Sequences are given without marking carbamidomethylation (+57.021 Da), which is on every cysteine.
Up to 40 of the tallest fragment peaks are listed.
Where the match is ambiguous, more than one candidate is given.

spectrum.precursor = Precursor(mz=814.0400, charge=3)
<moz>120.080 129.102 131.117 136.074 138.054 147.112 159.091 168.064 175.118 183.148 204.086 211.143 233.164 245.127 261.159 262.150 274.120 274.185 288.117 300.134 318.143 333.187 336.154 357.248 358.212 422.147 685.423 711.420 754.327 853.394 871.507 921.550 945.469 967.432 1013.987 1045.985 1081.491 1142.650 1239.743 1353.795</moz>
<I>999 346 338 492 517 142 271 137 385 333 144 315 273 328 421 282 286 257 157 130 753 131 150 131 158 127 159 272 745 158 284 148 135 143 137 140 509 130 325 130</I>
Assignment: FSTMPFLFCNINNVCNFASR via the M+1 peak, 90%
Monoisotopic mass: 2438.0970 Da
Share of listed intensity explained: 44%
Cleavages seen: 7 of 19
Protein: Collagen alpha-1(IV) chain (COL4A1, P02462)
Taxon: Homo sapiens
Precursor neutral mass: 2439.098 Da (M+1 peak)
Residues whose order the peaks leave open: F1-T3, M4-N12, C15-F17
Peaks accounted for: F immonium (120.080), b3-H2O (318.143), y6 (754.327), internal FL (261.159), y1 (175.118), internal PF (245.127), y2 (262.150), internal FL-CO (233.164), internal PFL (358.212), y7 (853.394), b3 (336.154), y8 (967.432), y3 (333.187), internal FCN (422.147)

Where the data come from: The origin of the sample is Homo sapiens. Urine ultrafiltration separating proteins (retentate, digested) from endogenous peptides (filtrate); each fractionated into pooled fractions (3-5, 6, 7-9); LC-MS/MS on Q Exactive, duplicate injections. Experimental condition: material: urine; clinical group: healthy; extract: protein fraction (ultrafiltration retentate, digested); fraction: fraction 3-5; method: LC-MS/MS, Q Exactive. Fragmentation: HCD.